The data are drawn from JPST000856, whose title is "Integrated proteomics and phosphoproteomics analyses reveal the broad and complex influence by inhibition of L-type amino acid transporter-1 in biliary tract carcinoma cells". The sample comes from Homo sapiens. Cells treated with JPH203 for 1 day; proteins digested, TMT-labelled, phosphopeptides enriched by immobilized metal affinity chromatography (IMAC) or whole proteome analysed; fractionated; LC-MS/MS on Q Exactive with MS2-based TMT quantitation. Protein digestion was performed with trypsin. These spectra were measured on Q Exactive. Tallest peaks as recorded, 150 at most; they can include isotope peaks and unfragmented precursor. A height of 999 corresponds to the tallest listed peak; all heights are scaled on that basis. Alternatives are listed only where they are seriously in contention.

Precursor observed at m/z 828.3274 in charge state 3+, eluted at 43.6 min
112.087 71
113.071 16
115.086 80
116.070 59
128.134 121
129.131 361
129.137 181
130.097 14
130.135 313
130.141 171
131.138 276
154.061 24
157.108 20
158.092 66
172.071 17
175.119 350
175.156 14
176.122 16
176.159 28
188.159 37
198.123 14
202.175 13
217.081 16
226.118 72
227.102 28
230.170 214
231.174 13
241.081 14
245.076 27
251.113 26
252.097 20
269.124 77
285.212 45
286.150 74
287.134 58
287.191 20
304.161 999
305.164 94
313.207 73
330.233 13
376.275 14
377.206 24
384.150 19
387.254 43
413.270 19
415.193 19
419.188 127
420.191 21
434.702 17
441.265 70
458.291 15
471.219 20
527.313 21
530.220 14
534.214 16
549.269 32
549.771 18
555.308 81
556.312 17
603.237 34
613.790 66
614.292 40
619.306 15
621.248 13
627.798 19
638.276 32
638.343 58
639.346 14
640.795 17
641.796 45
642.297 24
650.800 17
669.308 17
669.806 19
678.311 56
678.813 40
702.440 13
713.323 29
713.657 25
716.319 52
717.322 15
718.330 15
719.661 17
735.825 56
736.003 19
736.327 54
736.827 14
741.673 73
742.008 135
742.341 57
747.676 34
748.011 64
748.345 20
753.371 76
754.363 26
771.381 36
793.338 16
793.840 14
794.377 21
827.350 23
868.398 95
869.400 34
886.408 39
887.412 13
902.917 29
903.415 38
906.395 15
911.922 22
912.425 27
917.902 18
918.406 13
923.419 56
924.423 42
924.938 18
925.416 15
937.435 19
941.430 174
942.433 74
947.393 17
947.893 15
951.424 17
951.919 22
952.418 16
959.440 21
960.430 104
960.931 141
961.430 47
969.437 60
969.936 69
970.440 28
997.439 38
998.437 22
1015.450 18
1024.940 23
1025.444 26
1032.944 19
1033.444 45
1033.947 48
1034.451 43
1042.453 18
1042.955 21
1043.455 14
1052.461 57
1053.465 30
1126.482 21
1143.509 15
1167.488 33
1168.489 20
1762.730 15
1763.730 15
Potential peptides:
* (+229.16)-M(+15.99)QNT(+79.97)DDEERPQLS(+79.97)DDER, 99%
Error: +1.8 ppm
Explained intensity: 59%
Backbone bonds with an ion: 6 of 16
Taxon: Homo sapiens
Explained peaks:
- Imm-R-NH3, 112.09
- reporter ion, 128.13
- reporter ion, 129.13
- reporter ion, 129.14
- reporter ion, 130.14
- reporter ion, 130.14
- reporter ion, 131.14
- y1-H2O, 157.11
- y1-NH3, 158.09
- y1, 175.12
- y1 M+1, 176.12
- internal PQ-CO, 198.12
- internal DE-CO, 217.08
- internal PQ, 226.12
- whole tag, 230.17
- whole tag M+1, 231.17
- internal DE, 245.08
- y2-H2O, 286.15
- y2-NH3, 287.13
- y2, 304.16
- y2 M+1, 305.16
- b1, 377.21
- internal EER, 415.19
- y3, 419.19
- y3 M+1, 420.19
- b2-CH4SO, 441.27
- y8-H3PO4++, 471.22
- internal DEER, 530.22
- y4, 534.21
- y9-H3PO4++, 549.27
- y9-H3PO4++ M+1, 549.77
- b3-CH4SO, 555.31
- b3-CH4SO M+1, 556.31
- y5-H3PO4, 603.24
- y10-H3PO4++, 613.79
- y10-H3PO4++ M+1, 614.29
- b3, 619.31
- y11-H3PO4++, 678.31
- y11-H3PO4++ M+1, 678.81
- y6-H3PO4, 716.32
- y6-H3PO4 M+1, 717.32
- y6-H3PO4 M+2, 718.33
- y12-H3PO4++, 735.83
- y12-H3PO4++ M+1, 736.33
- y12-H3PO4++ M+2, 736.83
- y13-H3PO4++, 793.34
- y13-H3PO4++ M+1, 793.84
- y8-H3PO4, 941.43
- y8-H3PO4 M+1, 942.43